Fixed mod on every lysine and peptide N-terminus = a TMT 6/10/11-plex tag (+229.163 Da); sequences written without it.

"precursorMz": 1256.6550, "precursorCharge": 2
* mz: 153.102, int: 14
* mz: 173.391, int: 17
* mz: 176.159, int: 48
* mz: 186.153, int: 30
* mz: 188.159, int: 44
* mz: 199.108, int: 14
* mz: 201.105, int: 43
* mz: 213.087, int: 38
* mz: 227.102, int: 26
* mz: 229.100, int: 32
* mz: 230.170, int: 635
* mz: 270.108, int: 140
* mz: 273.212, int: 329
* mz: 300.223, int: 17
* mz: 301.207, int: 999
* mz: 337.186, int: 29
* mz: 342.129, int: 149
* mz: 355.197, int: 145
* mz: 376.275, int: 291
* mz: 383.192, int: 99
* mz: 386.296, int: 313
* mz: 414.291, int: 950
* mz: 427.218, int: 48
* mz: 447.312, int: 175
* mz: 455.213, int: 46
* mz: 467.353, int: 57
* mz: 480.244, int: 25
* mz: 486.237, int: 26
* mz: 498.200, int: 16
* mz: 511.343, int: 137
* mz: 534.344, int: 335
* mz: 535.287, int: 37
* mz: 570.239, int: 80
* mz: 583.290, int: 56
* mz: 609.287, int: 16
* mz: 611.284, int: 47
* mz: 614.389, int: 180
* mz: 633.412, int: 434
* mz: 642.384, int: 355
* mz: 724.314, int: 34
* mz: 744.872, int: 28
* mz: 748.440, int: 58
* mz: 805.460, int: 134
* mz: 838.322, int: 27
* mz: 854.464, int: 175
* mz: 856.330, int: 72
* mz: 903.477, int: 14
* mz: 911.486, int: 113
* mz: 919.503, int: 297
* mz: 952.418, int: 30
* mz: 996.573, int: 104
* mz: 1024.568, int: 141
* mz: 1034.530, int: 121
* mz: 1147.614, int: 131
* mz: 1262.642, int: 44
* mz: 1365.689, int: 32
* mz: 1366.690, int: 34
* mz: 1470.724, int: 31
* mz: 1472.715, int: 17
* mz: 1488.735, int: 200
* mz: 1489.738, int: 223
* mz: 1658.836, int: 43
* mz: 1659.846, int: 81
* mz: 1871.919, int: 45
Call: ALPMPDGLPEDIDNGDVSAK - confident
Calculated mass: 2511.2933 Da; Matched intensity: 91%; Backbone bonds with an ion: 17 of 19; Protein match: Eukaryotic translation elongation factor 2 (eEF2, P13060); Residues: 592-611; Residues whose order the peaks leave open: P5-D6, P9-E10
Interpreted peaks: internal PE-CO (199.108) | internal PM-CO (201.105) | internal PD (213.087) | internal PE (227.102) | internal PM (229.100) | intact tag (230.170) | internal PDG (270.108) | a1 (273.212) | b1 (301.207) | internal PED (342.129) | y1 (376.275) | internal PDGL (383.192) | a2 (386.296) | b2 (414.291) | y2 (447.312) | internal LPED (455.213) | internal PDGLP (480.244) | internal PMPDG (498.200) | b3 (511.343) | y3 (534.344) | internal PEDID (570.239) | internal PDGLPE (609.287) | internal PMPDGL (611.284) | a4 (614.389) | y4 (633.412) | b4 (642.384) | y12 2+ (744.872) | y5 (748.440) | y6 (805.460) | b6 (854.464) | b7 (911.486) | y7 (919.503) | a8 (996.573) | b8 (1024.568) | y8 (1034.530) | y9 (1147.614) | y10 (1262.642) | b11 (1365.689) | b11 M+1 (1366.690) | y12-H2O (1470.724) | y12 (1488.735) | y12 M+1 (1489.738) | y14 (1658.836) | y14 M+1 (1659.846)

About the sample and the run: Organism(s): Drosophila melanogaster. Recorded for this sample: run type: fraction series; strain: w1118; material: thorax (skeletal muscle), male; mixed conditions: age 1 week and 8 weeks; fraction: 10. The sample was digested using trypsin. Acquired on Orbitrap Fusion with HCD.